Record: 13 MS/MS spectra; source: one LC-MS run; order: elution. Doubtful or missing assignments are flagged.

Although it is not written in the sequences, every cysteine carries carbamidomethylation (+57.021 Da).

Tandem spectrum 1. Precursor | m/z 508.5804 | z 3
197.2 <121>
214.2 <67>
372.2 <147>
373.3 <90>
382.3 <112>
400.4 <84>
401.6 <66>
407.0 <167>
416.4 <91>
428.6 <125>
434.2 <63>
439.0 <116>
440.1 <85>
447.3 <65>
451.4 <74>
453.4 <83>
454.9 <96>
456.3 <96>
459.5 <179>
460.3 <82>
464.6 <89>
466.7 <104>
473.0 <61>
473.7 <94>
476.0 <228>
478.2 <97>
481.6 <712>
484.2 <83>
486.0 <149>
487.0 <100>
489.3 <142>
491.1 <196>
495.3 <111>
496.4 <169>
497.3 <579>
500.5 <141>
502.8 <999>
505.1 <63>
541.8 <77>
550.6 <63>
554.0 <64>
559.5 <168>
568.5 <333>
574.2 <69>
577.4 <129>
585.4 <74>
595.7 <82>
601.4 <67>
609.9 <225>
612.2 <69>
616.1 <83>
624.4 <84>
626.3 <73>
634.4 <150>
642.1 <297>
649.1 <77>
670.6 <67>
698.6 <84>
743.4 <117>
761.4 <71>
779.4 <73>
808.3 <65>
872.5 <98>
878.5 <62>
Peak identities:
400.4 y(3)
497.3 y(4)
634.4 y(5)
878.5 y(7)
568.5 y(9)^2
642.1 y(10)^2
698.6 y(11)^2
761.4 b(6)
214.2 a(2)
372.2 b(3)-17 or b(6)-18^2
382.3 y(6)^2 or y(3)-18
502.8 parent-18^3
Best candidate: QIM[Oxidation]EQDEHPRPK, probability 99%
Bonds covered: 8 of 11

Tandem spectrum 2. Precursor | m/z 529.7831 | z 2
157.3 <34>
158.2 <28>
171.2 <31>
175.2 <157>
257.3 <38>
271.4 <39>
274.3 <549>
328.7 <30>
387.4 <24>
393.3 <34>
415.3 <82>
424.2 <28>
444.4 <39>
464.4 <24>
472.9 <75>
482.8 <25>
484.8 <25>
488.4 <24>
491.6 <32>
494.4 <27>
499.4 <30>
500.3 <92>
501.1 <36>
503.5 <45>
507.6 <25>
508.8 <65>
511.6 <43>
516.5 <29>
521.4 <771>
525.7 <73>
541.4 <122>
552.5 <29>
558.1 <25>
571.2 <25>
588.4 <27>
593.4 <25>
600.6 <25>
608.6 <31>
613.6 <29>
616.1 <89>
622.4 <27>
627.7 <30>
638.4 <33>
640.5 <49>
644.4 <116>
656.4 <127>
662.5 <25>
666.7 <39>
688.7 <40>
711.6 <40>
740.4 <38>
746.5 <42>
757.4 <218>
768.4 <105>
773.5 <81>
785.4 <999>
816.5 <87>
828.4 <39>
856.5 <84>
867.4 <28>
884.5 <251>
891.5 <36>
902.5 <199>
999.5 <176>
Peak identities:
175.2 y(1)
274.3 y(2)
884.5 b(10)
157.3 y(1)-18
867.4 b(10)-17
757.4 a(9)
856.5 a(10)
768.4 b(9)-17 or y(8)-17
785.4 y(8) or b(9)
Best candidate: [Acetyl]-GSSATKGGPVR, probability 35% or IEQQKEQR, probability 35%
More than one sequence is compatible with the scan.

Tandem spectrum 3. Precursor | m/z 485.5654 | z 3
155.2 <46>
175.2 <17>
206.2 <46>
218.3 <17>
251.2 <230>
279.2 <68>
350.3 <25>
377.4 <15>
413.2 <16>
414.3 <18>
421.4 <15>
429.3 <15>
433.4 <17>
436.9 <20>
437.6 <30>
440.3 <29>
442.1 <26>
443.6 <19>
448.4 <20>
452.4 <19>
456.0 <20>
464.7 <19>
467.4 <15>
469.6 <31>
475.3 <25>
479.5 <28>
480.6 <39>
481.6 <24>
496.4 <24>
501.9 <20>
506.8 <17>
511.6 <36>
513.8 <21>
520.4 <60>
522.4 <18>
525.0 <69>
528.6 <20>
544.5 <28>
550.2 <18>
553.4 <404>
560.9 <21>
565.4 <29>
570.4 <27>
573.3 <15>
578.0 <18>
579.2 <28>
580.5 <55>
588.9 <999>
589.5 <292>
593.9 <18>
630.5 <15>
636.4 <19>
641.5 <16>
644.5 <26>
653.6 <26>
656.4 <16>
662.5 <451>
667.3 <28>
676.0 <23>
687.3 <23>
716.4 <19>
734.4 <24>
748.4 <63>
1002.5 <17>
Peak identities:
748.4 y(8)
496.4 y(10)^2
553.4 y(12)^2
588.9 y(13)^2
662.5 y(14)^2
279.2 b(2)
251.2 a(2)
Best candidate: MFAGGSRPSTGGSSR, probability 99%
Bonds covered: 5 of 14

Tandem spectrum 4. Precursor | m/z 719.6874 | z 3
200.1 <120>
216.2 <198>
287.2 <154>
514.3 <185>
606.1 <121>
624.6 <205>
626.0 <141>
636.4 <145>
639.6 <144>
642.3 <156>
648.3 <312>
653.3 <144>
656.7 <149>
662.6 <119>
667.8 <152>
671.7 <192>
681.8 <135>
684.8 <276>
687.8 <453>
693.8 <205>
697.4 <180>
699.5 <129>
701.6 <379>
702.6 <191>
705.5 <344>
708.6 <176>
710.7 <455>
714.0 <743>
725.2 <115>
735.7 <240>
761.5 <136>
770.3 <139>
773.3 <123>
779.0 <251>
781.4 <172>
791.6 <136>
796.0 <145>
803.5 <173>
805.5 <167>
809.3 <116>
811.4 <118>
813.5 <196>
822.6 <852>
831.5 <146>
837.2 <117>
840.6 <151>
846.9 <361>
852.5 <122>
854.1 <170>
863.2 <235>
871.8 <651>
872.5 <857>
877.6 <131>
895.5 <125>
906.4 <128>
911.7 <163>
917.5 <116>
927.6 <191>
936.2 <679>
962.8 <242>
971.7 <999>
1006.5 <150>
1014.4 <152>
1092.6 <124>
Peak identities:
735.7 y(13)^2
779.0 y(14)^2
822.6 y(15)^2
871.8 y(16)^2
936.2 y(17)^2
624.6 y(17)^3
971.7 y(18)^2
287.2 b(3)
514.3 b(5)
1092.6 b(11)
725.2 b(14)^2
846.9 b(16)^2
216.2 b(2) or y(2)-18
648.3 y(11)^2 or y(18)^3
962.8 b(18)^2 or y(18)-18^2
714.0 parent-18^3
Best candidate: SQAKVSSSSTETRVNEMTSK, probability 99%
Bonds covered: 9 of 19

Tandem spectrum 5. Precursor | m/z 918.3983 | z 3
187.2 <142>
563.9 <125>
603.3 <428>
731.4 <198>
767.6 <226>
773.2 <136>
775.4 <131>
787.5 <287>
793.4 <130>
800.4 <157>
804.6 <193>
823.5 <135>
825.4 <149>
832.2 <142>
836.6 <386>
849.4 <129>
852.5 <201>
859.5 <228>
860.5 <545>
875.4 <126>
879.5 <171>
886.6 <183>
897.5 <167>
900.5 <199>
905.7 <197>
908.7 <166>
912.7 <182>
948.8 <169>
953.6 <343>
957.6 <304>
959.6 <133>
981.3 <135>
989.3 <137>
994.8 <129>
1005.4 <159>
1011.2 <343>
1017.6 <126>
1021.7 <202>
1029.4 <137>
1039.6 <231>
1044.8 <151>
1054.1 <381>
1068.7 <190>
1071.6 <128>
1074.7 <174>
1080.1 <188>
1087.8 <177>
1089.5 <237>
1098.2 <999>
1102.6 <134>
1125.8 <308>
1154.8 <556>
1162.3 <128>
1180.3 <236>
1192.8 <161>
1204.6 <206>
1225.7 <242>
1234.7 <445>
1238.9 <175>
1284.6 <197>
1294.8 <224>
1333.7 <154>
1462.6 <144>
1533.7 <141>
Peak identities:
603.3 y(5)
731.4 y(6)
859.5 y(8)
1204.6 y(11)
1462.6 y(13)
1533.7 y(14)
767.6 y(14)^2
832.2 y(15)^2
860.5 y(16)^2
953.6 y(18)^2
1011.2 y(19)^2
1054.1 y(20)^2
1098.2 y(21)^2
1154.8 y(22)^2
1234.7 y(23)^2
187.2 b(2)
775.4 b(15)^2
1225.7 y(23)-18^2
1333.7 y(12) or y(25)^2
Best candidate: SVVCLSSDADGEAEENCAGAKPAEMR, probability 99%
Bonds covered: 15 of 25

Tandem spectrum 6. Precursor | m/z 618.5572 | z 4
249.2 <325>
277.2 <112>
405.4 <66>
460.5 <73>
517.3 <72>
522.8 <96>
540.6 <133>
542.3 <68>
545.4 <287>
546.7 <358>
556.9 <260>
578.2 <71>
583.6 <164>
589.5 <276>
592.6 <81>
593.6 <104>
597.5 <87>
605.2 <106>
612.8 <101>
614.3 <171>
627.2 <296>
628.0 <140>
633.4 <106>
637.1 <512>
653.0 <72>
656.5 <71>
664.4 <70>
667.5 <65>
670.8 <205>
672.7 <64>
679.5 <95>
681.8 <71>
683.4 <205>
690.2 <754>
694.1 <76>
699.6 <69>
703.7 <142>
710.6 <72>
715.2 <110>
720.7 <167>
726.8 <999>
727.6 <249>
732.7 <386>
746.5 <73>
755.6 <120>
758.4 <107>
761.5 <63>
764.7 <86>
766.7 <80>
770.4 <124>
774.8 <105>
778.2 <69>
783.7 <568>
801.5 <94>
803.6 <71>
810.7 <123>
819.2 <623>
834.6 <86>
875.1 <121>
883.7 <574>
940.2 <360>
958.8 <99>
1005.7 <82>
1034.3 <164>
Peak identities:
699.6 y(6)
633.4 y(11)^2
783.7 y(14)^2
522.8 y(14)^3
819.2 y(15)^2
883.7 y(16)^2
589.5 y(16)^3
940.2 y(17)^2
627.2 y(17)^3
1005.7 y(18)^2
670.8 y(18)^3
1034.3 y(19)^2
732.7 y(20)^3
770.4 y(21)^3
277.2 b(2)
405.4 b(3)
766.7 b(21)^3
249.2 a(2)
546.7 y(15)^3 or b(10)^2
690.2 y(12)^2 or y(19)^3
614.3 parent-18^4
Best candidate: YLQGMLEAGENGEKHDRLASPR, probability 99%
Bonds covered: 11 of 21

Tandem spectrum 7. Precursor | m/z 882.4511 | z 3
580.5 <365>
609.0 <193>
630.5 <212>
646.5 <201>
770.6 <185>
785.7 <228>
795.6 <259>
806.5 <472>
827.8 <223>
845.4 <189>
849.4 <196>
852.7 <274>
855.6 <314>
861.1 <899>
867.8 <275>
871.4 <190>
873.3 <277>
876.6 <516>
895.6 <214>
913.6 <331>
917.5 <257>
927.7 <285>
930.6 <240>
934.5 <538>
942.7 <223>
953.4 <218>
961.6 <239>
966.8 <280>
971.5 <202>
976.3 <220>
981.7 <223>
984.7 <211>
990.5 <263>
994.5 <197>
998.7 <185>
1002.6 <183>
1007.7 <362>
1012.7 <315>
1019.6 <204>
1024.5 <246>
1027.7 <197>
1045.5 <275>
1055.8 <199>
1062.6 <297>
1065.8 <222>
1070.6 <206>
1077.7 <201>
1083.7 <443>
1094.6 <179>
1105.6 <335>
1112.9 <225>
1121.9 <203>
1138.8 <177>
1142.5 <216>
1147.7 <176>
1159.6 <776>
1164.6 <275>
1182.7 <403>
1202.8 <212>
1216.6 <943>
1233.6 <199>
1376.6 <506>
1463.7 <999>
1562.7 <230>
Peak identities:
646.5 y(5)
806.5 y(6)
934.5 y(7)
1062.6 y(8)
1159.6 y(9)
1216.6 y(10)
609.0 y(10)^2
1376.6 y(11)
1463.7 y(12)
1562.7 y(13)
1024.5 y(18)^2
913.6 b(8)
1012.7 b(9)
1083.7 b(10)
1182.7 b(11)
1045.5 y(8)-17
1142.5 y(9)-17
895.6 b(8)-18
580.5 b(5)-18 or y(9)^2
1055.8 b(19)-18^2 or a(10)
876.6 parent-18^3
Best candidate: EKKLVSEVVAVSCGPQQCQETIR, probability 99%
Bonds covered: 12 of 22

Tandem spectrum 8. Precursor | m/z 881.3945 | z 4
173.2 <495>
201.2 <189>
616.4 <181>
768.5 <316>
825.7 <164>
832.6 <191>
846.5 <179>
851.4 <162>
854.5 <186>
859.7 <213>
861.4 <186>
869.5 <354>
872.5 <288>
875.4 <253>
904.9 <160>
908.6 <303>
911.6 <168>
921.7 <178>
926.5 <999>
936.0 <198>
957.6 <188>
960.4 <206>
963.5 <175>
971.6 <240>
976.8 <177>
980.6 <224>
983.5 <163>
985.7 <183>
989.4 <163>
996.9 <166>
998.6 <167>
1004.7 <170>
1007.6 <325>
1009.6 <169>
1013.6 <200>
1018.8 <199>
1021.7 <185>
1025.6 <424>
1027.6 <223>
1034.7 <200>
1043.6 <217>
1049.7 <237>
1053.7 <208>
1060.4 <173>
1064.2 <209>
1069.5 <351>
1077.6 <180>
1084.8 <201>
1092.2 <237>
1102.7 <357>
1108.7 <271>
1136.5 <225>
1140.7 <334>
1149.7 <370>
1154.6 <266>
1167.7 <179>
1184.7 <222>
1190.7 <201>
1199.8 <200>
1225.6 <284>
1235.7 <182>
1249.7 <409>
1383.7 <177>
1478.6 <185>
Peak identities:
768.5 y(7)
869.5 y(8)
926.5 y(9)
1025.6 y(10)
1154.6 y(11)
1383.7 y(14)
201.2 b(2)
1149.7 b(21)^2
1249.7 b(23)^2
908.6 y(9)-18
1007.6 y(10)-18
1235.7 b(12)-18
1140.7 b(21)-18^2
173.2 a(2)
1225.6 y(12) or a(12)
Best candidate: SLDGASVNENHEMYMKDSMSAAEVGTGQYATTK, probability 99%
Bonds covered: 8 of 32

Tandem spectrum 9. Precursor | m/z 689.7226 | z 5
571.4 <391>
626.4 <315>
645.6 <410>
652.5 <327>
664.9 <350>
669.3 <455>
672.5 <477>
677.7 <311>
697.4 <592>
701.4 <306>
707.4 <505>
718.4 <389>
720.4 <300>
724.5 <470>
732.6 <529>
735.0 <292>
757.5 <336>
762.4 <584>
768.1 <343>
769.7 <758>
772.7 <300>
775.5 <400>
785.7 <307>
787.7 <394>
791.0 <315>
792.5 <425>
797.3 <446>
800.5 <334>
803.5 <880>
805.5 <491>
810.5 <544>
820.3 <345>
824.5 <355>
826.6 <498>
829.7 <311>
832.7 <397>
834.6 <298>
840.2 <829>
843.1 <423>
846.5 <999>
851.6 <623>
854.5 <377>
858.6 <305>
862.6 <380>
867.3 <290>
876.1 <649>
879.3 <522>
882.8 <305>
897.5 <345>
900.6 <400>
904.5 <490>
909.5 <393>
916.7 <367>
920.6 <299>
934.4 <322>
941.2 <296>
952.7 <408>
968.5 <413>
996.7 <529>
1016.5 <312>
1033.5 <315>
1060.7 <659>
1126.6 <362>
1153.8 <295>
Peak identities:
571.4 y(5)
718.4 y(6)
805.5 y(7)
968.5 y(8)
1126.6 y(10)
952.7 y(17)^2
1060.7 y(19)^2
1153.8 y(20)^2
626.4 b(7)
697.4 b(8)
810.5 b(9)
909.5 b(10)
Best candidate: SPGGTPEALVETWESGHRQSPDGTYSFTSHAR, probability 99%
Bonds covered: 12 of 31

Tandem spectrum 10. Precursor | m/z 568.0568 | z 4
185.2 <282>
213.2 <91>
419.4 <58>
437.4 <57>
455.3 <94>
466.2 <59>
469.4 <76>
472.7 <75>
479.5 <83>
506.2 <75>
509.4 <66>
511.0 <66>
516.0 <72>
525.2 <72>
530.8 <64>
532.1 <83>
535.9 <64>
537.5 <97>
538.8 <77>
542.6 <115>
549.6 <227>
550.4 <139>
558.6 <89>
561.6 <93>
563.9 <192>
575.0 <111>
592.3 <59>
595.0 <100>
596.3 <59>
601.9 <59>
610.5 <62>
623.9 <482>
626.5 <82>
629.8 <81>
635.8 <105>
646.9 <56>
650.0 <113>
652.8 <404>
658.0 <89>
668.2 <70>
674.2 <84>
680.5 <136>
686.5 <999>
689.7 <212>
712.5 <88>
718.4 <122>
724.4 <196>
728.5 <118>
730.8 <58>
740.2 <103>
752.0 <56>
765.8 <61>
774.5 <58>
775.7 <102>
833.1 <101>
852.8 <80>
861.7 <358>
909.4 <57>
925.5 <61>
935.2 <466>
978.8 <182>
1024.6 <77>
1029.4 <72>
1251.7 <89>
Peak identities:
466.2 y(4)
909.4 y(8)
1024.6 y(9)
1251.7 y(11)
626.5 y(11)^2
740.2 y(13)^2
775.7 y(14)^2
833.1 y(15)^2
861.7 y(16)^2
575.0 y(16)^3
935.2 y(17)^2
978.8 y(18)^2
652.8 y(18)^3
686.5 y(19)^3
213.2 b(2)
635.8 b(18)^3
185.2 a(2)
724.4 b(14)^2 or y(20)^3
563.9 parent-18^4
Best candidate: VLTSFGDAVKNLDSVKETFAK, probability 99%
Bonds covered: 12 of 20

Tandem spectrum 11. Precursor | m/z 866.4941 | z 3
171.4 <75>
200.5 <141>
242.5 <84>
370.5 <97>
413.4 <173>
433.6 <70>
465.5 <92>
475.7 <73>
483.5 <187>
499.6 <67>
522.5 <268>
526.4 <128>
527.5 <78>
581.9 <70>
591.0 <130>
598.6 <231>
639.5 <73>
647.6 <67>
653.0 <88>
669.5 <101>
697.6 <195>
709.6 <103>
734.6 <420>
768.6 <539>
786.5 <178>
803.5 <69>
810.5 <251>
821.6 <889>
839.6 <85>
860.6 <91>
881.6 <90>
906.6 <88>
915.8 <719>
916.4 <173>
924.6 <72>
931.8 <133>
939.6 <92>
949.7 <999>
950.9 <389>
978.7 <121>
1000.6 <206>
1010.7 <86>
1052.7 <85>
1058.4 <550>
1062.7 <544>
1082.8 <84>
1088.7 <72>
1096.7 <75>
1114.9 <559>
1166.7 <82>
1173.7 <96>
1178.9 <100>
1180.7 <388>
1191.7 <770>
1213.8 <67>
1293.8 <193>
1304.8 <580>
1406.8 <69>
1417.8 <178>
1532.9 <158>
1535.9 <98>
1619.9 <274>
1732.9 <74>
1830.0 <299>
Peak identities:
522.5 y(4)
734.6 y(6)
821.6 y(7)
949.7 y(8)
475.7 y(8)^2
1062.7 y(9)
1191.7 y(10)
1304.8 y(11)
653.0 y(11)^2
1417.8 y(12)
709.6 y(12)^2
1532.9 y(13)
1619.9 y(14)
810.5 y(14)^2
1732.9 y(15)
1830.0 y(16)
915.8 y(16)^2
1000.6 y(18)^2
1058.4 y(19)^2
1114.9 y(20)^2
1178.9 y(21)^2
786.5 y(21)^3
171.4 b(2)
370.5 b(4)
483.5 b(5)
242.5 b(5)^2
598.6 b(6)
697.6 b(7)
433.6 b(9)^2
978.7 b(10)
1180.7 b(12)
591.0 b(12)^2
1293.8 b(13)
647.6 b(13)^2
1406.8 b(14)
1535.9 b(15)
803.5 y(7)-18
1173.7 y(10)-18
906.6 y(16)-18^2
465.5 b(5)-18
581.9 b(12)-18^2
669.5 a(7)
768.6 b(8) or b(15)^2
860.6 parent-18^3
950.9 y(8)+i
Best candidate: VAAKLDVAPISDIIEIKSPDTFVR, probability 90%
Bonds covered: 18 of 23

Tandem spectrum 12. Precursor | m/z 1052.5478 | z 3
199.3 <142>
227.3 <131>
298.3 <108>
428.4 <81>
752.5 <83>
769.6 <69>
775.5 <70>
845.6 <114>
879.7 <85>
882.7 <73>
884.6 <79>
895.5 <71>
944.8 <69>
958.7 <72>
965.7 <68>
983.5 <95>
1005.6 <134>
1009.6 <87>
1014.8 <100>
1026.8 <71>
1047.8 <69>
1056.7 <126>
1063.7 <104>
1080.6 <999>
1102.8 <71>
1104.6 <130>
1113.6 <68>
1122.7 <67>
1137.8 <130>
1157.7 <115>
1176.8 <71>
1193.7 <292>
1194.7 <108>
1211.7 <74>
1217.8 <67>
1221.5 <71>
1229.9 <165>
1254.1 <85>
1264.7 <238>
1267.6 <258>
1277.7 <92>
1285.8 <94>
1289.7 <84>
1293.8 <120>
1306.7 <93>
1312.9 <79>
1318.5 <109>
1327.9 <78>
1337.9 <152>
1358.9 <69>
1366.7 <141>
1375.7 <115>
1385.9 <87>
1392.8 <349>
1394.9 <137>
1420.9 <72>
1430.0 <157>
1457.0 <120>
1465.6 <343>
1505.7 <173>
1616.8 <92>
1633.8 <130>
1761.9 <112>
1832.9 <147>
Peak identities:
983.5 y(8)
1080.6 y(9)
1193.7 y(10)
1264.7 y(11)
1392.8 y(12)
1505.7 y(13)
1633.8 y(14)
1761.9 y(15)
1832.9 y(16)
1137.8 y(20)^2
1229.9 y(22)^2
1293.8 y(23)^2
1430.0 y(26)^2
1465.6 y(27)^2
227.3 b(2)
298.3 b(3)
769.6 b(8)
1394.9 b(14)
1375.7 y(12)-17
1420.9 y(26)-18^2
752.5 b(8)-17
1306.7 b(13)-17
199.3 a(2)
1194.7 y(10)+i
Best candidate: IIAANSQALAEQIAKQLQAIPYQRDDATD, probability 99%
Bonds covered: 15 of 28

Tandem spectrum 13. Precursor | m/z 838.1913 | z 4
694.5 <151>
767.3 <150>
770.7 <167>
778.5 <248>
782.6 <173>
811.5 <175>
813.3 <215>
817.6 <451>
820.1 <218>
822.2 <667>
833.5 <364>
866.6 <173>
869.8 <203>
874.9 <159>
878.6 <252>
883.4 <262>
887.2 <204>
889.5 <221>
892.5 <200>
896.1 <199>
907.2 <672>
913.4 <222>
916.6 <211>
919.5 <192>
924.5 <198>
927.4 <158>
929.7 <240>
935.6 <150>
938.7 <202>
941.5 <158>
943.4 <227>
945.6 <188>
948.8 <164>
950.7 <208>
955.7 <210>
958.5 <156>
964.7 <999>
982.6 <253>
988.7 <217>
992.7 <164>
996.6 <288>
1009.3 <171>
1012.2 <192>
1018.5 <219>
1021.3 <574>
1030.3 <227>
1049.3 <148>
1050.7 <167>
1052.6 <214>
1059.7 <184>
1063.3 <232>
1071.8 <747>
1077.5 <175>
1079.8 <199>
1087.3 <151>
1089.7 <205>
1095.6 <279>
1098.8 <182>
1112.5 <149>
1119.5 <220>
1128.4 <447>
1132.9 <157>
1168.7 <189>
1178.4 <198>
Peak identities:
943.4 y(8)
822.2 y(15)^2
878.6 y(16)^2
907.2 y(17)^2
964.7 y(18)^2
1021.3 y(19)^2
1071.8 y(20)^2
1128.4 y(21)^2
883.4 b(10)
996.6 b(11)
1095.6 b(12)
Best candidate: AANANVGIGDIVLTIDGISADGMTHLEAQNKIK, probability 90%
Bonds covered: 10 of 32

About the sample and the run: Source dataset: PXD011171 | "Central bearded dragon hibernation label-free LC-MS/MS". This sample is of Pogona vitticeps origin. Cleaved with trypsin. Spectra were acquired on Orbitrap Fusion Lumos. MS2 resolution: low (0.5 m/z tolerance).